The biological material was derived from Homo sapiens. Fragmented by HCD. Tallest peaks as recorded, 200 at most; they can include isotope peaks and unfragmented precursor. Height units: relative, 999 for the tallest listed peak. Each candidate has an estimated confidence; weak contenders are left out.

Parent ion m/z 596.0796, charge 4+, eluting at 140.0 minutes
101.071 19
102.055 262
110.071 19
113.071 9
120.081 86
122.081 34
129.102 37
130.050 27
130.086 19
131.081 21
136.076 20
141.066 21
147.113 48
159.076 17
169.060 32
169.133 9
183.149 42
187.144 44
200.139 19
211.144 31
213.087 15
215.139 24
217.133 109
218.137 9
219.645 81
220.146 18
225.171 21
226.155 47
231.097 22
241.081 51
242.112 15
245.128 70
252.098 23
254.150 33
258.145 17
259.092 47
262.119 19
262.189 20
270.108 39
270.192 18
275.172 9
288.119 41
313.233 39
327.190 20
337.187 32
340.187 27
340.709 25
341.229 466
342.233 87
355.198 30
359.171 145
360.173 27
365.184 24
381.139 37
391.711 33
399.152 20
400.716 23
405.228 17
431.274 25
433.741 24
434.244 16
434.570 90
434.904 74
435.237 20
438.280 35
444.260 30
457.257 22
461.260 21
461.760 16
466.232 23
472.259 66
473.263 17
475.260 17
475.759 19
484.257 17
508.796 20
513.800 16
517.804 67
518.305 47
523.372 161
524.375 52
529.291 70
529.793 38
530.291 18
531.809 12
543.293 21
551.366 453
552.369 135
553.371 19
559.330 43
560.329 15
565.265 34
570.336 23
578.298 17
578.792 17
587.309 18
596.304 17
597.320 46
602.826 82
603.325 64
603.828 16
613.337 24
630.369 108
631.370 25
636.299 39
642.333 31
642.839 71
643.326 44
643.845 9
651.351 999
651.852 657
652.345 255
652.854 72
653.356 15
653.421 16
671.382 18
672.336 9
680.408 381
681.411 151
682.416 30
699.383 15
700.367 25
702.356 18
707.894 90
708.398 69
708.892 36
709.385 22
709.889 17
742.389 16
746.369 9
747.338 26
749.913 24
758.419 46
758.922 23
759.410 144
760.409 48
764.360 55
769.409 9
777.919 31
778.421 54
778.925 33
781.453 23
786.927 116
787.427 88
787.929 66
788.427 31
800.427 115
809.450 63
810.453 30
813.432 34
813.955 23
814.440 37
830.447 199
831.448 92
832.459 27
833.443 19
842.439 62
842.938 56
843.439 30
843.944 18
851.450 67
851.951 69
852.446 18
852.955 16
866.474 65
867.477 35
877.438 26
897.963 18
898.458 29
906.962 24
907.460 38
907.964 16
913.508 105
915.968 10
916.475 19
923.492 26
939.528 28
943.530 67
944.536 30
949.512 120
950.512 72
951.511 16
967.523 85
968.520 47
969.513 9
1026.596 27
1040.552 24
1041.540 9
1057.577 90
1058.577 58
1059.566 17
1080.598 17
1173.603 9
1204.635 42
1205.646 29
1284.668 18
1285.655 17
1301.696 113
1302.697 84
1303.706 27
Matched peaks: 147.113: y(1)+, 275.172: y(2)+, 431.274: y(3)+, 559.330: y(4)+, 630.369: y(5)+, 759.410: y(6)+, 830.447: y(7)+, 943.530: y(8)+, 1057.577: y(9)+, 529.291: y(9)++, 1204.635: y(10)+, 602.826: y(10)++, 1301.696: y(11)+, 651.351: y(11)++, 434.570: y(11)+++, 707.894: y(12)++, 758.419: y(13)++, 786.927: y(14)++, 851.450: y(15)++, 915.968: y(16)++, 270.192: b(2)+, 341.229: b(3)+, 438.280: b(4)+, 219.645: b(4)++, 551.366: b(5)+, 680.408: b(6)+, 340.709: b(6)++, 809.450: b(7)+, 405.228: b(7)++, 866.474: b(8)+, 433.741: b(8)++, 967.523: b(9)+, 1080.598: b(10)+, 129.102: y(1)-H2O+, 130.086: y(1)-NH3+, 258.145: y(2)-NH3+, 613.337: y(5)-NH3+, 1040.552: y(9)-NH3+, 1284.668: y(11)-NH3+, 642.839: y(11)-NH3++, 699.383: y(12)-NH3++, 777.919: y(14)-H2O++, 778.421: y(14)-NH3++, 842.439: y(15)-H2O++, 906.962: y(16)-H2O++, 907.460: y(16)-NH3++, 949.512: b(9)-H2O+, 475.260: b(9)-H2O++, 313.233: a(3)+, 523.372: a(5)+, 781.453: a(7)+, 939.528: a(9)+, 131.081: internal GT-CO, 141.066: internal GT-H2O, 159.076: internal GT, 183.149: internal PL-CO, 187.144: internal TL-CO, 211.144: internal PL, 215.139: internal TL, 217.133: internal PF-CO, 231.097: internal EE-CO, 241.081: internal EE-H2O, 245.128: internal PF, 259.092: internal EE, 262.119: internal FN, 270.108: internal EGT-H2O, 288.119: internal EGT, 340.187: internal PLE, 359.171: internal PFN, 472.259: internal LPFN, 543.293: internal PFNLA, 672.336: internal PFNLAE, 101.071: imm. Q, 102.055: imm. E, 120.081: imm. F, 218.137: internal PF-CO M+1, 220.146: b(4)++ M+1, 342.233: b(3)+ M+1, 360.173: internal PFN M+1, 434.244: b(8)++ M+1, 434.904: y(11)+++ M+1, 435.237: y(11)+++ M+2, 473.263: internal LPFN M+1, 475.759: b(9)-H2O++ M+1, 524.375: a(5)+ M+1, 529.793: y(9)++ M+1, 530.291: y(9)++ M+2, 552.369: b(5)+ M+1, 553.371: b(5)+ M+2, 560.329: y(4)+ M+1, 603.325: y(10)++ M+1, 603.828: y(10)++ M+2, 631.370: y(5)+ M+1, 651.852: y(11)++ M+1, 681.411: b(6)+ M+1, 682.416: b(6)+ M+2, 708.398: y(12)++ M+1, 758.922: y(13)++ M+1, 760.409: y(6)+ M+1, 778.925: y(14)-NH3++ M+1, 787.427: y(14)++ M+1, 787.929: y(14)++ M+2, 788.427: y(14)++ M+3, 810.453: b(7)+ M+1, 831.448: y(7)+ M+1, 842.938: y(15)-H2O++ M+1, 843.439: y(15)-H2O++ M+2, 843.944: y(15)-H2O++ M+3, 851.951: y(15)++ M+1, 852.446: y(15)++ M+2, 852.955: y(15)++ M+3, 867.477: b(8)+ M+1, 907.964: y(16)-NH3++ M+1, 916.475: y(16)++ M+1, 944.536: y(8)+ M+1, 950.512: b(9)-H2O+ M+1, 951.511: b(9)-H2O+ M+2, 968.520: b(9)+ M+1, 1058.577: y(9)+ M+1, 1205.646: y(10)+ M+1, 1302.697: y(11)+ M+1, 1303.706: y(11)+ M+2
Potential peptides:
  RIAPLEEGTLPFNLAEAQRQK, 99%
PTMs: none | Calculated monoisotopic mass: 2380.2863 Da | Share of listed intensity explained: 79% | Protein match: Electrogenic aspartate/glutamate antiporter SLC25A13, mitochondrial (SLC25A13, Q9UJS0) | Residues: 292-312 | Measured neutral mass: 2380.289 Da | Order not shown by the fragments: R1-I2